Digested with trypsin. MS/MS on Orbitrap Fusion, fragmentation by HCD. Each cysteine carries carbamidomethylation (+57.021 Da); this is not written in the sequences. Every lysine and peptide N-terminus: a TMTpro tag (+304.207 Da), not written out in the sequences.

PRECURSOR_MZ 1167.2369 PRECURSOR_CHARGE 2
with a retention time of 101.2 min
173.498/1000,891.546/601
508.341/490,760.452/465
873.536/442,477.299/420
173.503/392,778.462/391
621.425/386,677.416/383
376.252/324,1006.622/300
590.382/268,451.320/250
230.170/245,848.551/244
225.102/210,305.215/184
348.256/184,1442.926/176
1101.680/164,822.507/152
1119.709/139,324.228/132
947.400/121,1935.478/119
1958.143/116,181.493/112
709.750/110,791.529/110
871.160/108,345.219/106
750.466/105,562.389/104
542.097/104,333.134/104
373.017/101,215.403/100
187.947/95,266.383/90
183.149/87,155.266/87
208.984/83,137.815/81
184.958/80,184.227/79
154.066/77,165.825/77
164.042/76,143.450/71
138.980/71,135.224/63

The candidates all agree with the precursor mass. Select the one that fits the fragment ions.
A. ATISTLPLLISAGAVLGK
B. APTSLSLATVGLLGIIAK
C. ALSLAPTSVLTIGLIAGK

The answer is ATISTLPLLISAGAVLGK, option A. b and y ion matches: 15 for A, 2 for B and 3 for C.

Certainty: 99%
Fragment matches: 891.546 = b6; 508.341 = y2; 760.452 = b5-H2O; 873.536 = b6-H2O; 477.299 = b2; 778.462 = b5; 621.425 = y3; 677.416 = b4; 376.252 = b1; 1006.622 = y8; 590.382 = b3; 451.320 = y1; 848.551 = y6; 305.215 = whole tag; 348.256 = a1; 1442.926 = y12; 1101.680 = b8; 1119.709 = y9; 324.228 = int. LPL; 791.529 = y5; 750.466 = a5; 562.389 = a3